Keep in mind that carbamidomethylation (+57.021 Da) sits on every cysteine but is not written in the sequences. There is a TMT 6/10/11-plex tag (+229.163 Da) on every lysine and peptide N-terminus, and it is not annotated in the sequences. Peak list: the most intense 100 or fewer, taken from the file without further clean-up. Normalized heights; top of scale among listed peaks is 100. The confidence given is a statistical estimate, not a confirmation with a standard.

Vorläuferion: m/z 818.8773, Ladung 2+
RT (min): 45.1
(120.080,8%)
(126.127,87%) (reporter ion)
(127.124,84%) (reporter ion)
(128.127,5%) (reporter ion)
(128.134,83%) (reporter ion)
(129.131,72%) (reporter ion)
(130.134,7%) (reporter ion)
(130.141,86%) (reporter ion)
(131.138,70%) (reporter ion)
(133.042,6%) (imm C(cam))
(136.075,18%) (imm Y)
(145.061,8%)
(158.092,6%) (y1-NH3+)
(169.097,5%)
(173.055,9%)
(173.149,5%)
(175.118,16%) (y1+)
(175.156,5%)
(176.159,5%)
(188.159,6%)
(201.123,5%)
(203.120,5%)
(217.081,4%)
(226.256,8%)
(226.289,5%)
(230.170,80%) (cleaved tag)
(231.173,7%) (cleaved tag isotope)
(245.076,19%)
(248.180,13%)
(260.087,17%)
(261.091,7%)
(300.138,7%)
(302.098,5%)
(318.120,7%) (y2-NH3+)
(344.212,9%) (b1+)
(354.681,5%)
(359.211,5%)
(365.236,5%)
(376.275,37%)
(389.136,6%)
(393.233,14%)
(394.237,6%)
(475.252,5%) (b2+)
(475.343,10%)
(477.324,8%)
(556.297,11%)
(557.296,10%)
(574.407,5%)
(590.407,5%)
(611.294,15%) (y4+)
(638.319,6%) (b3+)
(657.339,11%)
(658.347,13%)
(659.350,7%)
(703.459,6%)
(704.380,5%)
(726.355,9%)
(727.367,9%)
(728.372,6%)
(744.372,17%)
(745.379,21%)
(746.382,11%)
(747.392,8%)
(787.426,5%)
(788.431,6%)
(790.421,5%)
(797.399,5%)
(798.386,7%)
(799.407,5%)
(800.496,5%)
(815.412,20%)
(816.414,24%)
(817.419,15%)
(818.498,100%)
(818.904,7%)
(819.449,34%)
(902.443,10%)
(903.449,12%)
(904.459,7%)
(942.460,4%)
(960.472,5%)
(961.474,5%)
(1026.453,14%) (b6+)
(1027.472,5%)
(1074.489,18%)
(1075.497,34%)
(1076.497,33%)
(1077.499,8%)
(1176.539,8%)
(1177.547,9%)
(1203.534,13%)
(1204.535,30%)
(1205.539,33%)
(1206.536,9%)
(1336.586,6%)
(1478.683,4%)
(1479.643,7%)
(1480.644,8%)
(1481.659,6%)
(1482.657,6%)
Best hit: NMYCIDIYCR - high
Modifications: only the fixed ones
Formula: C67[13C]4H110N17[15N]O20S3
Precursor error: -0.6 ppm

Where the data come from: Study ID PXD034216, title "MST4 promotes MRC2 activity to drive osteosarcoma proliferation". The material is from Homo sapiens. Sample conditions: strain: SaOS-2; material: osteosarcoma cells; tmt mix: MST4 overexpression and empty vector control, three replicates each. Cleavage enzyme: trypsin. Spectra were acquired by HCD fragmentation; the instrument was Orbitrap Fusion.